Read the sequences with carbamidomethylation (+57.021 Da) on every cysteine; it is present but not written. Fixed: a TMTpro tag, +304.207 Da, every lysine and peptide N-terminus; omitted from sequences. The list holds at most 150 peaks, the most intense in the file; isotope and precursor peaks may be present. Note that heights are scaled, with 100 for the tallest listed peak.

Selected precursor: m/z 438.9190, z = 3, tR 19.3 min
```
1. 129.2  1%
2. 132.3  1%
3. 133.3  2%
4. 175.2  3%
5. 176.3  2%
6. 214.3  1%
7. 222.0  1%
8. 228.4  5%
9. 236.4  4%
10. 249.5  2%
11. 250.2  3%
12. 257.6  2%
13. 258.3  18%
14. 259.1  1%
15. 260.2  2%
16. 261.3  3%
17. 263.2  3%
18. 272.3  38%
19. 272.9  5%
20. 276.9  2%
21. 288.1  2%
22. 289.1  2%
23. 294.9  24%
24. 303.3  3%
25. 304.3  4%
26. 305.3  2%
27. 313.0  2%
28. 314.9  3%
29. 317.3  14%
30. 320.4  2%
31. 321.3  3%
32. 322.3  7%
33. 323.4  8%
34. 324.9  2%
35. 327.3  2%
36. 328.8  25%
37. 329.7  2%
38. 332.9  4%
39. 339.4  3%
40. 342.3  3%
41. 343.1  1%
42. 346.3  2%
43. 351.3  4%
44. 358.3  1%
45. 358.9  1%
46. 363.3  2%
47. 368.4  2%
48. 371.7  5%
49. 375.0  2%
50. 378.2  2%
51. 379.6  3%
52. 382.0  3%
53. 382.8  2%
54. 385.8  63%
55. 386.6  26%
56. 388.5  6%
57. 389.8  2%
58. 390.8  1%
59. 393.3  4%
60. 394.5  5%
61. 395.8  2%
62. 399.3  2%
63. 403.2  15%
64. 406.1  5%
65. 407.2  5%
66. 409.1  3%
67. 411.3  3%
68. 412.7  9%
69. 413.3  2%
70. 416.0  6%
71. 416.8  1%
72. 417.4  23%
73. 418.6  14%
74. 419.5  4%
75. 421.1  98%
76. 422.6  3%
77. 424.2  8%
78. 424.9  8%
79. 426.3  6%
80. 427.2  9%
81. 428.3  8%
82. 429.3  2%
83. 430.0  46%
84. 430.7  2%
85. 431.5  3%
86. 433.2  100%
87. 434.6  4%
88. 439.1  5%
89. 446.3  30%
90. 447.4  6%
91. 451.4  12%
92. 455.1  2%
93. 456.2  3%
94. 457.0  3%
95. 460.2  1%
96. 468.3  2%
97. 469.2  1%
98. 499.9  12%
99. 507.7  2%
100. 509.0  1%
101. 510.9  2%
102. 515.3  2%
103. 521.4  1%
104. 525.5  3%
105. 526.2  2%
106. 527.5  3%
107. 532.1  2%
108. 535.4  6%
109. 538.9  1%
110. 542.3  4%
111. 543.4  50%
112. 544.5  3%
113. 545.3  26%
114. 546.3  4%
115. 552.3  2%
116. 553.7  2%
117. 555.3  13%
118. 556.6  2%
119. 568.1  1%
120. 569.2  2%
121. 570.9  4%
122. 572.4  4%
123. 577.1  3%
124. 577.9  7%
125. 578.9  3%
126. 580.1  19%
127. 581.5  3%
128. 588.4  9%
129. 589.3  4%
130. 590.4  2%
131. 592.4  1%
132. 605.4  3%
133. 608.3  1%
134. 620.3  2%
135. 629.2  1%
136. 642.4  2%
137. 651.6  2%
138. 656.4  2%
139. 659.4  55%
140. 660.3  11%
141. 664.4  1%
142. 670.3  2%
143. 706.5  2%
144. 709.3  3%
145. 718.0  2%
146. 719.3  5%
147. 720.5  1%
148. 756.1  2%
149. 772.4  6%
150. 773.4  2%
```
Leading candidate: THLNVEAAR (99%)
Elemental formula: C50[13C]7H96N16[15N]2O17
Explained intensity: 40%
Cleavages seen: 6 of 8
Organism: Homo sapiens
Neutral mass: 1313.735 Da
Stretches of unproven order: T1-H2
Identified fragments:
precursor-H2O^3	433.2
b4^2	385.8
y6	659.4
b2	543.4
b2^2	272.3
y4	446.3
y5	545.3
b3^2	328.8
y3	317.3
b6^2	499.9
y6 iso1	660.3
y7	772.4
y4 iso1	447.4
y5 iso1	546.3
b2 iso1	544.5
y1	175.2
y7 iso1	773.4
a2	515.3
b3	656.4

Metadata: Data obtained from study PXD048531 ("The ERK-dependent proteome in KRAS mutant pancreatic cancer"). The specimen is from Homo sapiens. The protein sample was treated with trypsin for digestion. The instrument was Orbitrap Fusion Lumos, and the fragmentation method was CID. MS2 resolution: low (0.5 m/z tolerance).